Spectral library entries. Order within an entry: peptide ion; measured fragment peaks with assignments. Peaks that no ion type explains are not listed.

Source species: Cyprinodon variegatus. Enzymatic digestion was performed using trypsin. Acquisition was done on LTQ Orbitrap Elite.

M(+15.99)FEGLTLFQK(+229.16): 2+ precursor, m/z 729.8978
120.081	40	immonium F
230.170	100	whole tag
231.112	24	b(2)-CH4SO
254.151	12	int. GLT-H2O
267.116	70	a(2)
272.160	5	int. GLT
295.111	29	b(2)
300.158	7	int. EGL
334.140	13	int. FEG
360.156	40	b(3)-CH4SO
376.276	65	y(1)
417.177	10	b(4)-CH4SO
424.153	29	b(3)
481.176	7	b(4)
487.309	13	y(2)-NH3
504.333	50	y(2)
651.402	81	y(3)
764.487	20	y(4)
865.531	34	y(5)
ID confidence: 0.99

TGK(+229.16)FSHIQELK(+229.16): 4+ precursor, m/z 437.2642
102.055	8	immonium E
110.071	58	immonium H
120.081	19	immonium F
159.077	7	b(2)
230.170	91	whole tag
354.155	6	int. FSH-H2O
359.249	4	y(1)-NH3
366.711	5	b(5)-H2O^2
372.166	9	int. FSH
376.276	100	y(1)
435.246	18	b(6)-H2O^2
444.250	17	b(6)^2
489.360	16	y(2)
500.793	6	b(7)^2
516.332	6	b(3)
600.391	8	y(3)-H2O
618.401	13	y(3)
649.385	5	int. GK(+229.16)FS
663.399	7	b(4)
729.432	11	y(4)-NH3
746.459	13	y(4)
750.430	8	b(5)
ID confidence: 0.99

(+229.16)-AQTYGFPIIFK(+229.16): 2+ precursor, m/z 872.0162
120.081	7	immonium F
230.170	100	whole tag
273.213	10	a(1)
301.207	36	b(1)
376.275	26	y(1)
429.265	26	b(2)
502.320	8	a(3)
523.345	21	y(2)
530.314	28	b(3)
636.428	16	y(3)
693.375	17	b(4)
750.398	79	b(5)
846.565	21	y(5)
869.472	29	a(6)
897.464	37	b(6)
ID confidence: 0.99